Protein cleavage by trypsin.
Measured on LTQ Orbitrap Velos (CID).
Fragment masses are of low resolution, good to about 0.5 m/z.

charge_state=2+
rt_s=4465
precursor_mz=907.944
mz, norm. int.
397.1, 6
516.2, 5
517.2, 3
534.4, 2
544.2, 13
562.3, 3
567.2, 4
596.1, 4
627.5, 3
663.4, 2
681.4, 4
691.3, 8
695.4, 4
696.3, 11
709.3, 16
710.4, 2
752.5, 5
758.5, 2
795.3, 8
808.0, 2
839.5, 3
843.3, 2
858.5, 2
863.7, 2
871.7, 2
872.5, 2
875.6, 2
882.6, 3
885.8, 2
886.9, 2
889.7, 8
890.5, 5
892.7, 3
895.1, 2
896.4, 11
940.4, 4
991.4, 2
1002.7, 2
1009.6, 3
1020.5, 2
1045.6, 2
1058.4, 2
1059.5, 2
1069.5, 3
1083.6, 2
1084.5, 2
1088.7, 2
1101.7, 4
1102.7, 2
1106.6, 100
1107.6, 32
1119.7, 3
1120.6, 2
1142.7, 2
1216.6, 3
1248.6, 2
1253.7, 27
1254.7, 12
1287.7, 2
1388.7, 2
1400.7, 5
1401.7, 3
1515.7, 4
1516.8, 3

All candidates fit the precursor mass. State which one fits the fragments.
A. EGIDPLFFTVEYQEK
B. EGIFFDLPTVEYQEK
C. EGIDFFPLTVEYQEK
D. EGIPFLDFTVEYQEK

Result: C, EGIDFFPLTVEYQEK.

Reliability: almost certain, 99%
Labelled peaks:
397.1  b4-H2O+
544.2  b5-H2O+
562.3  b5+
567.2  y4+
627.5  y10++
681.4  a6+
691.3  b6-H2O+
696.3  y5+
709.3  b6+
710.4  b6+ isotope
795.3  y6+
896.4  y7+
1009.6  y8+
1020.5  b9+
1101.7  b10-H2O+
1102.7  b10-H2O+ isotope
1106.6  y9+
1107.6  y9+ isotope
1248.6  b11+
1253.7  y10+
1254.7  y10+ isotope
1400.7  y11+
1401.7  y11+ isotope
1515.7  y12+
1516.8  y12+ isotope